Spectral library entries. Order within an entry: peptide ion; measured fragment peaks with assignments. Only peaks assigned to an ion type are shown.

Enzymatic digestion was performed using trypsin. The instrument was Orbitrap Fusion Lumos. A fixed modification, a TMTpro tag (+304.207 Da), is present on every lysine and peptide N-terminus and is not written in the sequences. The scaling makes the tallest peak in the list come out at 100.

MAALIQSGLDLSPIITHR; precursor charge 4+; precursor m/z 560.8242
(143.118, 2) "int. GL-28"
(171.112, 3) "int. GL"
(175.118, 9) "y1"
(183.149, 5) "int. PI-28"
(201.123, 5) "int. LS"
(211.144, 3) "int. PI"
(216.097, 4) "int. QS"
(229.118, 5) "int. LD"
(242.149, 4) "int. IQ"
(258.144, 2) "int. SGL"
(273.119, 2) "int. QSG"
(286.139, 9) "int. GLD"
(295.150, 3) "y2-17"
(312.176, 5) "y2"
(316.150, 3) "int. DLS"
(368.726, 13) "y6(2+)"
(373.171, 11) "int. SGLD"
(396.198, 4) "y3-17"
(408.260, 2) "a1"
(412.241, 4) "y7(2+)"
(413.224, 19) "y3"
(436.254, 14) "b1"
(507.291, 31) "b2"
(509.283, 3) "y4-17"
(526.308, 23) "y4"
(550.334, 8) "a3"
(578.328, 100) "b3"
(639.391, 8) "y5"
(663.416, 9) "a4"
(691.412, 92) "b4"
(709.889, 5) "y13-18(2+)"
(710.390, 5) "y13-18(2+) 13C"
(718.433, 1) "y6-18"
(719.419, 4) "y6-17"
(736.444, 70) "y6"
(804.496, 15) "b5"
(806.445, 3) "y7-17"
(823.475, 40) "y7"
(918.547, 1) "y8-18"
(932.551, 1) "b6"
(936.558, 15) "y8"
(1033.578, 1) "b17(2+)"
(1034.563, 1) "y9-17"
(1051.587, 16) "y9"
(1164.677, 1) "y10"
(1221.693, 5) "y11"
(1308.726, 5) "y12"
Confidence in the match: almost certain, 99%

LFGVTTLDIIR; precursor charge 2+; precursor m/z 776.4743
(175.119, 37) "y1"
(271.176, 9) "y2-17"
(288.203, 6) "y2"
(305.214, 21) "cleaved tag"
(330.165, 5) "int. TLD"
(384.261, 4) "y3-17"
(390.303, 31) "a1"
(401.286, 100) "y3"
(418.299, 58) "b1"
(431.212, 6) "int. TTLD"
(499.287, 6) "y4-17"
(516.315, 9) "y4"
(537.374, 5) "a2"
(558.827, 4) "y10-18(2+)"
(565.367, 19) "b2"
(622.388, 13) "b3"
(629.396, 3) "y5"
(693.464, 5) "a4"
(721.457, 23) "b4"
(730.445, 6) "y6"
(822.508, 8) "b5"
(831.494, 11) "y7"
(905.538, 4) "b6-18"
(923.548, 8) "b6"
(924.555, 8) "b6 13C"
(987.583, 19) "y9"
(1036.643, 3) "b7"
(1134.650, 27) "y10"
(1151.663, 22) "b8"
(1264.746, 3) "b9"
Confidence in the match: almost certain, 99%

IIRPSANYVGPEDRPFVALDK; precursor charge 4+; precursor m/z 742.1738
(305.216, 17) "cleaved tag"
(344.245, 31) "b3(2+)"
(418.298, 30) "b1"
(451.320, 79) "y1"
(528.825, 26) "b7(2+)"
(531.384, 18) "b2"
(566.347, 45) "y2"
(610.359, 55) "b8(2+)"
(625.013, 43) "b14(3+)"
(659.894, 65) "b9(2+)"
(670.455, 37) "b3-17"
(682.895, 46) "y9(2+)"
(688.402, 50) "b10(2+)"
(737.920, 29) "parent-17(4+)"
(738.172, 17) "parent-17(4+) 13C"
(750.466, 44) "y4"
(801.450, 59) "b12(2+)"
(824.454, 56) "y12(2+)"
(839.124, 100) "b20(3+)"
(858.963, 51) "b13(2+)"
(859.464, 65) "b13(2+) 13C"
(1039.619, 15) "b7-17"
(1050.563, 21) "b16-17(2+)"
(1093.659, 40) "y7"
(1140.096, 21) "y18(2+)"
(1140.605, 41) "y18(2+) 13C"
(1200.665, 15) "b19(2+)"
(1258.184, 39) "b20(2+)"
Confidence in the match: almost certain, 99%

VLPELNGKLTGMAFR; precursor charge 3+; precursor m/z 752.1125
(305.214, 32) "cleaved tag"
(376.288, 32) "a1"
(404.283, 100) "b1"
(517.366, 96) "b2"
(581.285, 12) "y5"
(642.873, 14) "y9(2+)"
(682.336, 17) "y6"
(743.462, 27) "b4"
(756.441, 14) "y11(2+)"
(756.937, 22) "y11(2+) 13C"
(856.544, 12) "b5"
(869.485, 68) "y13(2+)"
(869.987, 90) "y13(2+) 13C"
(926.027, 25) "y14(2+)"
(1737.959, 39) "y13"
(1738.967, 54) "y13 13C"
Confidence in the match: almost certain, 99%

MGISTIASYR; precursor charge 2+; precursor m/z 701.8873
(175.119, 73) "y1"
(305.214, 42) "cleaved tag"
(321.154, 29) "y2-17"
(408.263, 31) "a1"
(425.211, 21) "y3"
(436.254, 48) "b1"
(479.223, 19) "y4-17"
(493.276, 28) "b2"
(496.250, 31) "y4"
(606.359, 56) "b3"
(609.333, 26) "y5"
(692.879, 26) "parent-18(2+)"
(693.397, 27) "b4"
(776.427, 42) "b5-18"
(794.440, 100) "b5"
(797.413, 63) "y7"
(907.520, 36) "b6"
(967.516, 90) "y9"
(978.557, 25) "b7"
(1047.576, 26) "b8-18"
(1065.591, 28) "b8"
Confidence in the match: almost certain, 99%

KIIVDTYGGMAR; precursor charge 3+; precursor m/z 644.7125
(229.128, 5) "y2-17"
(246.155, 4) "y2"
(305.215, 12) "cleaved tag"
(369.262, 22) "b1(2+)"
(425.803, 25) "b2(2+)"
(434.217, 4) "y4"
(474.212, 4) "y5-17"
(482.345, 28) "b3(2+)"
(491.237, 10) "y5"
(531.878, 12) "b4(2+)"
(580.391, 5) "b5-18(2+)"
(589.392, 31) "b5(2+)"
(639.917, 13) "b6(2+)"
(654.300, 7) "y6"
(721.449, 5) "b7(2+)"
(749.958, 8) "b8(2+)"
(755.348, 100) "y7"
(778.471, 22) "b9(2+)"
(870.376, 23) "y8"
(969.444, 25) "y9"
(1082.526, 26) "y10"
(1195.610, 35) "y11"
Confidence in the match: almost certain, 99%